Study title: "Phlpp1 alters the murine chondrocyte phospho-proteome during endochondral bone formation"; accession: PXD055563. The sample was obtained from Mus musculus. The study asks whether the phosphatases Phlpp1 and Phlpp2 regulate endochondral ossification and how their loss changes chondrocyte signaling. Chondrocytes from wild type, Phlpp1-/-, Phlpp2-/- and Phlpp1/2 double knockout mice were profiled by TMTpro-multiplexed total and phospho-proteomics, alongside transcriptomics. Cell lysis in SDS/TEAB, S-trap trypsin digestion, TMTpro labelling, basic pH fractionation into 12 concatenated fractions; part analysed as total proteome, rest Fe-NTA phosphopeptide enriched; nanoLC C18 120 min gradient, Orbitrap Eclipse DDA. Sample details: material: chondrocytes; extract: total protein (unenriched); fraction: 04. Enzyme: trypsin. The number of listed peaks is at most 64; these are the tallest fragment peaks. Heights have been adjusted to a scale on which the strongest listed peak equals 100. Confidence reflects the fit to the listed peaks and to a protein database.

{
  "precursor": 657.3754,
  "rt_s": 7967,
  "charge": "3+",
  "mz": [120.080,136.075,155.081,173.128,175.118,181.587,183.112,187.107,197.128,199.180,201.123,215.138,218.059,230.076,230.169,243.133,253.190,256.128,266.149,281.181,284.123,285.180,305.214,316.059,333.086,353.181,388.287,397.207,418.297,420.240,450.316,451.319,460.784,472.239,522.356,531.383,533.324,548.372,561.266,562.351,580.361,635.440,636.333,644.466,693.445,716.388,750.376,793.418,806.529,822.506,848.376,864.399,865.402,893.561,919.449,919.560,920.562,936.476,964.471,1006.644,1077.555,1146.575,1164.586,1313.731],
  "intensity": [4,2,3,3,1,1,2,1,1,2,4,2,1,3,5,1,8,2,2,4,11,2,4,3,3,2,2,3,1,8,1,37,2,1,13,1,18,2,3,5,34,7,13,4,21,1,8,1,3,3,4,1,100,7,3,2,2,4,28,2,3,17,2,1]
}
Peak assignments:
  173.128 internal LS-CO
  183.112 internal LS-H2O
  201.123 internal LS
  215.138 internal LE-CO
  218.059 internal CN
  230.076 internal ND
  243.133 internal LE
  305.214 whole tag
  333.086 internal CND
  420.240 b1
  451.319 y1
  533.324 b2
  562.351 y2-H2O
  580.361 y2
  636.333 b3
  693.445 y3
  750.376 b4
  806.529 y4
  848.376 b5-NH3
  865.402 b5
  893.561 y5
  936.476 a6
  964.471 b6
  1006.644 y6
  1077.555 b7
  1146.575 b8-H2O
  1164.586 b8
Peptide call: (tmtpro)-DICNDVLSLLEK(tmtpro) 99%
Mods: a TMTpro tag on the N-terminus and a TMTpro tag on K12
Elemental formula: C74[13C]14H150N16[15N]4O27S
Cleavages seen: 11 of 11
Source protein: 14-3-3 protein zeta/delta (Ywhaz, P63101)
Protein positions: 92-103
Observed mass: 1969.104 Da